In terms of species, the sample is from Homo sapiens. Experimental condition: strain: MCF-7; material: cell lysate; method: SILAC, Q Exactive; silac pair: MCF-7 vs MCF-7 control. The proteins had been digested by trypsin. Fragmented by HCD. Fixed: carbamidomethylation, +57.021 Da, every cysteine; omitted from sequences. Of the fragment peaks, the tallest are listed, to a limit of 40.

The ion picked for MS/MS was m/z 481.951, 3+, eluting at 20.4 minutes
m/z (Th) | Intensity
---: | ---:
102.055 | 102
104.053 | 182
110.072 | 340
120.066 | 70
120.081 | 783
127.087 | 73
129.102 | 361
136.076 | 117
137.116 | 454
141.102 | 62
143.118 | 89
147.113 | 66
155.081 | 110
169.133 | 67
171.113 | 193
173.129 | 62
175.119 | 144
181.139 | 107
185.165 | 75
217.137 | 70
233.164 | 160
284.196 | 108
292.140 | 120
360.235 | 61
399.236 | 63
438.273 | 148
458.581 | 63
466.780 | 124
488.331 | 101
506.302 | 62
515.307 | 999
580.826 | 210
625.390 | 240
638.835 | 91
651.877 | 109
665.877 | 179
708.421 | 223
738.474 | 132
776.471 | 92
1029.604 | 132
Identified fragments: 175.12 is y1+, 360.24 is y3+, 488.33 is y4+, 625.39 is y5+, 738.47 is y6+, 438.27 is y7++, 466.78 is y8++, 1029.60 is y9+, 515.31 is y9++, 580.83 is y10++, 665.88 is y12++, 171.11 is b2+, 284.20 is b3+, 143.12 is a2+, 127.09 is int. PG-CO, 155.08 is int. PG, 292.14 is int. PGH, 104.05 is imm M, 110.07 is imm H
Interpretation: IGIMPGHIHKKGR [confident, 99%]
Modifications: none
Calculated mass: 1442.8293 Da
Protein: Succinate--CoA ligase [ADP/GDP-forming] subunit alpha, mitochondrial (SUCLG1, P53597)
Position in protein: 183-195
Species: Homo sapiens
Residues whose order the peaks leave open: K11-G12